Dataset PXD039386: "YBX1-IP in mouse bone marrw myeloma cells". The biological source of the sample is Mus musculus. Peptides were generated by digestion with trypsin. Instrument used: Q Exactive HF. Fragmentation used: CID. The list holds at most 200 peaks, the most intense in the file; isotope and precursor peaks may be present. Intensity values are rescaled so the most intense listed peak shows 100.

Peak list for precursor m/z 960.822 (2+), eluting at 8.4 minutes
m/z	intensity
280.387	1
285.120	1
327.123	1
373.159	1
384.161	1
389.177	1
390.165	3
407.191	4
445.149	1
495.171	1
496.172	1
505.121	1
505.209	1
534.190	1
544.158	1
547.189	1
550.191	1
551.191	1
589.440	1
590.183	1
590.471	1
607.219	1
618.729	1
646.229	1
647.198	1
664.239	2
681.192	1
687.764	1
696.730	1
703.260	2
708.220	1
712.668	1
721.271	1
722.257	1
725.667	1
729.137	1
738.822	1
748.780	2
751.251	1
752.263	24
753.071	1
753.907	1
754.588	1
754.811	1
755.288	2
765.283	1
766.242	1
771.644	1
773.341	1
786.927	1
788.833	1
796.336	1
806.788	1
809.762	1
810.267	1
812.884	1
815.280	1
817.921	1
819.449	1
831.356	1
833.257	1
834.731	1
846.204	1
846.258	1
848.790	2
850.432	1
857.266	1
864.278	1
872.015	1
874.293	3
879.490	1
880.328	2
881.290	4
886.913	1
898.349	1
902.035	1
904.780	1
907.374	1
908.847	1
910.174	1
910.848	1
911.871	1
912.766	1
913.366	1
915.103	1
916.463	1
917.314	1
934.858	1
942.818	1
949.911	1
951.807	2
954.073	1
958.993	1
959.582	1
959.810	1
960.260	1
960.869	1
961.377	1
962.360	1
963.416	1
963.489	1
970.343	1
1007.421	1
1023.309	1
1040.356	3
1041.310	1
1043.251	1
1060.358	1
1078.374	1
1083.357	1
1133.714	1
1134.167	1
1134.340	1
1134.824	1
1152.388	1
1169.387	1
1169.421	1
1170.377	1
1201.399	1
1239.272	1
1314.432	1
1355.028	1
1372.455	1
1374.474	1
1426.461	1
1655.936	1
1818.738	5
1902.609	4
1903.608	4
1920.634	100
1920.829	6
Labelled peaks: 495.171 y3 +C[+57.0215]C[+57.0215]R | 752.263 y5 +PC[+57.0215] | 880.328 y6 +Q | 1040.356 y7 +C[+57.0215] | 1314.432 y10 +GGC[+57.0215] | 766.242 y12(2+) +C[+57.0215]G | 809.762 y13(2+) +S | 917.314 y15(2+) +SQ | 390.165 b4 | 550.191 b5 +C[+57.0215] | 607.219 b6 +G | 664.239 b7 +G | 721.271 b8 +G | 881.290 b9 +C[+57.0215] | 1041.310 b10 +C[+57.0215] | 1169.387 b11 +Q | 1426.461 b13 +PC[+57.0215] | 285.120 b3-H2O | 590.183 b6-NH3 | 646.229 b7-H2O | 647.198 b7-NH3 | 703.260 b8-H2O | 864.278 b9-NH3 | 1023.309 b10-H2O | 951.807 precursor-H2O(2+) | 1920.634 precursor | 496.172 y3 13C | 551.191 b5 13C | 810.267 y13(2+) 13C
Hits:
  SSQSC[+57.0215]GGGC[+57.0215]C[+57.0215]QPC[+57.0215]C[+57.0215]C[+57.0215]R, probability 0.90
PTMs: carbamidomethylation on C5, carbamidomethylation on C9, carbamidomethylation on C10, carbamidomethylation on C13, carbamidomethylation on C14 and carbamidomethylation on C15
Formula: C66H109N27O28S6
Calculated monoisotopic mass: 1919.6260 Da
Explained intensity: 62%
Taxon: Mus musculus
Residues the ladder does not order: S2-Q3, P12-C13, C14-R16